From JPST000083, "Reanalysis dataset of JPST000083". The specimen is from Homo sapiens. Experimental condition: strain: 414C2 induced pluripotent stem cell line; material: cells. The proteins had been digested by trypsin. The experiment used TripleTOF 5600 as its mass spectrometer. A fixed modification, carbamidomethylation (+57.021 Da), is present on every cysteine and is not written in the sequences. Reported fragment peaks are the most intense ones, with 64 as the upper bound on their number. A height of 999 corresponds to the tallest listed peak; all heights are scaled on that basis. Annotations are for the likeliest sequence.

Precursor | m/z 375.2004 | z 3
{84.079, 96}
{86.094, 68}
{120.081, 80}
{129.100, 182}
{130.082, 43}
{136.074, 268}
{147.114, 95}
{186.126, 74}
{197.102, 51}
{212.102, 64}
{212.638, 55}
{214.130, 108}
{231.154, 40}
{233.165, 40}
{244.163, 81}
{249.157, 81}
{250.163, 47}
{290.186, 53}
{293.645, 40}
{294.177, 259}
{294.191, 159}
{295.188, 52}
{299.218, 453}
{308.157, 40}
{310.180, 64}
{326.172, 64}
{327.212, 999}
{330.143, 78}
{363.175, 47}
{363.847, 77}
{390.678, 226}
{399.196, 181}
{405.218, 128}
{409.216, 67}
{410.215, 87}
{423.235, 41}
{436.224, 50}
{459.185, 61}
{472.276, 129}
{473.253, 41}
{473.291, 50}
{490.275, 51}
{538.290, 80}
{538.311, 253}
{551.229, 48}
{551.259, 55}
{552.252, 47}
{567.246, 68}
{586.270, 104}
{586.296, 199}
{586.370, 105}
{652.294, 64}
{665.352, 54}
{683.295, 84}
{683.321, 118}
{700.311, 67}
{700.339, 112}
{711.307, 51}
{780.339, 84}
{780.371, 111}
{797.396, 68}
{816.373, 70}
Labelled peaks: 86.094 imm. L/I | 120.081 imm. F | 136.074 imm. Y | 147.114 y1 | 197.102 b2-NH3 | 212.102 internal PN | 212.638 b4(2+) | 214.130 b2 | 293.645 y4(2+) | 294.177 y2 | 299.218 a3 | 327.212 b3 | 390.678 y6-NH3(2+) | 399.196 y6(2+) | 405.218 y3-H2O | 538.311 b5 | 586.296 y4 | 683.295 y5-NH3 | 700.339 y5 | 780.371 y6-NH3 | 797.396 y6
Call: RGIPNYEFK, probability 99%
Modified residues: none
Calculated mass: 1122.5822 Da
Explained intensity: 57%
Bond coverage: 6 of 8
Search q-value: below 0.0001
From protein: Ubiquitin recognition factor in ER-associated degradation protein 1 (UFD1, Q92890)
Taxon: Homo sapiens
Residues the ladder does not order: R1-G2, Y6-E7